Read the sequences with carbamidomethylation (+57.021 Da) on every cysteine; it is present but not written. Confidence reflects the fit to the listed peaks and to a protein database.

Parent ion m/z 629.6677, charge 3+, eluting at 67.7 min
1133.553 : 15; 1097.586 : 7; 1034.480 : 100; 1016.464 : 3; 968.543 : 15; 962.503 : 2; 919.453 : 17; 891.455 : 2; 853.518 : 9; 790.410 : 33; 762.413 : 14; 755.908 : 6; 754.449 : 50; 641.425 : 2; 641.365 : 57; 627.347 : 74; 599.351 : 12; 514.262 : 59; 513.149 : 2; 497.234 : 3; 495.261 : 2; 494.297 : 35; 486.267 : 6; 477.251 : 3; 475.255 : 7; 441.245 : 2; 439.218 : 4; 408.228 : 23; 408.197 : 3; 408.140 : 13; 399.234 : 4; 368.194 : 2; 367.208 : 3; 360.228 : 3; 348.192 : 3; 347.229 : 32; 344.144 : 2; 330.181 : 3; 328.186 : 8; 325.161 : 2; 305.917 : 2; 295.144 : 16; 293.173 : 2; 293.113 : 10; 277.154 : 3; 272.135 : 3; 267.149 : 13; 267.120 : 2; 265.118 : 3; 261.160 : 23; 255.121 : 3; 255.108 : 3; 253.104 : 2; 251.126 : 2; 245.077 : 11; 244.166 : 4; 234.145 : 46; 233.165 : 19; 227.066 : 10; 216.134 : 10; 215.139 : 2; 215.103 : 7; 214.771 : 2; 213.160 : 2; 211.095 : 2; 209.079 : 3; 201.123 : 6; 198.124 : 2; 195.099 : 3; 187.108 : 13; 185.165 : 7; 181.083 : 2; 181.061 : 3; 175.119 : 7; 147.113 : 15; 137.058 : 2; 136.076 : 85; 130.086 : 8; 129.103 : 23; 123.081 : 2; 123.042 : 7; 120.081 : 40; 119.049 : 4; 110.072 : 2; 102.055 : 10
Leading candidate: DRLEIYEDVLFFLSK
P(correct): 99%
Competing matches: none in contention
PTMs: none
Chemical formula: C89H135N19O26
Precursor error: -0.7 ppm
Explained intensity: 92%
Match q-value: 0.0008
Source protein: Pre-mRNA-processing factor 40 homolog A (PRPF40A, O75400)
Position in protein: 503-517
Neutral mass: 1885.981 Da
Residues whose order the peaks leave open: D1-R2, L3-E4
Peak identities: 102.055 -> imm(E), 120.081 -> imm(F), 129.103 -> y1-H2O, 130.086 -> y1-NH3, 136.076 -> imm(Y), 147.113 -> y1, 185.165 -> internal-VL-CO, 187.108 -> internal-DV-CO, 201.123 -> internal-LS, 213.160 -> internal-VL, 215.103 -> internal-DV, 216.134 -> y2-H2O, 227.066 -> internal-ED-H2O, 233.165 -> internal-LF-CO, 234.145 -> y2, 245.077 -> internal-ED, 255.108 -> b2-NH3, 261.160 -> internal-LF, 265.118 -> internal-YE-CO, 267.149 -> internal-FF-CO, 272.135 -> b2, 277.154 -> internal-IY, 293.113 -> internal-YE, 295.144 -> internal-FF, 328.186 -> internal-DVL, 330.181 -> internal-FLS-H2O, 344.144 -> internal-EDV, 347.229 -> y3, 348.192 -> internal-FLS, 360.228 -> internal-VLF, 367.208 -> b3-H2O, 368.194 -> b3-NH3, 399.234 -> internal-RLE, 408.140 -> internal-YED, 408.228 -> internal-LFF, 475.255 -> internal-DVLF, 486.267 -> a4, 494.297 -> y4, 495.261 -> internal-FFLS, 497.234 -> b4-NH3, 514.262 -> b4, 599.351 -> a5, 627.347 -> b5, 641.365 -> y5, 754.449 -> y6, 762.413 -> a6, 790.410 -> b6, 853.518 -> y7, 891.455 -> a7, 919.453 -> b7, 968.543 -> y8, 1016.464 -> b8-H2O, 1034.480 -> b8, 1097.586 -> y9, 1133.553 -> b9

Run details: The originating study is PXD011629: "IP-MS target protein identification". Experimental condition: material: SDS-PAGE gel band of immunoprecipitate; treatment: immunoprecipitation with monoclonal antibody; extract: antibody pull-down, in-gel digest. Digest: trypsin. Fragmentation = HCD.